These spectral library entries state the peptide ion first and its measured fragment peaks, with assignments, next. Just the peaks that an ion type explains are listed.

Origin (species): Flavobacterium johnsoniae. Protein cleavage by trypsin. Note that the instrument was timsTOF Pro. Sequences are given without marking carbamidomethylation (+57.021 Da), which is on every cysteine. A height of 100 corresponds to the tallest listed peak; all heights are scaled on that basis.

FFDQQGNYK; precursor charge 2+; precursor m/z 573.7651
1) 267.148   17.1 "a2"
2) 295.143   12.4 "b2"
3) 481.238   16.1 "y4"
4) 609.295   10.3 "y5"
5) 720.335   6.5 "y6-NH3"
6) 835.358   18.5 "y7-NH3"
7) 852.387   100.0 "y7"
8) 999.443   21.9 "y8"
9) 1146.523   22.2 "parent"
Reliability: almost certain, 99%